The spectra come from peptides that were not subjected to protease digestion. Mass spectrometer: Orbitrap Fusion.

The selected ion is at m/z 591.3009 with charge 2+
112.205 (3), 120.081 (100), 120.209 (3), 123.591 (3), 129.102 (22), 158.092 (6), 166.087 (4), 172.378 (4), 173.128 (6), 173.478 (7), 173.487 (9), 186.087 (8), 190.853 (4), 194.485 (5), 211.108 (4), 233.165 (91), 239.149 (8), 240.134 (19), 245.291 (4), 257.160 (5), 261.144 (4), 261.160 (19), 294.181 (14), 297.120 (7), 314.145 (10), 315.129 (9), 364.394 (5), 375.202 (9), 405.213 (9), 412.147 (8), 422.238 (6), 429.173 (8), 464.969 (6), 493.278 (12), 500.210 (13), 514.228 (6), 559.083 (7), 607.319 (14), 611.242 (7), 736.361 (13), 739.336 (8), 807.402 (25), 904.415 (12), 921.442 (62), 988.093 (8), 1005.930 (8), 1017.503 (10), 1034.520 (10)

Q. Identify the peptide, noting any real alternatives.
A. FLNAENAQKF (confidence 0.99)

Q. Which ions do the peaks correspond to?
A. 120.081 = imm(F); 158.092 = internal NA-CO; 166.087 = y1; 186.087 = internal NA; 233.165 = a2; 257.160 = internal QK; 261.160 = b2; 294.181 = y2; 297.120 = internal NAE-H2O; 314.145 = internal NAQ; 315.129 = internal NAE; 375.202 = b3; 405.213 = y3-NH3; 422.238 = y3; 429.173 = internal NAEN; 493.278 = y4; 607.319 = y5; 736.361 = y6; 807.402 = y7; 904.415 = y8-NH3; 921.442 = y8; 1017.503 = y9-NH3; 1034.520 = y9

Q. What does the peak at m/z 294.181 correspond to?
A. The peak at m/z 294.181 is the ion y2, which here means the last 2 residues (KF), charge 1+.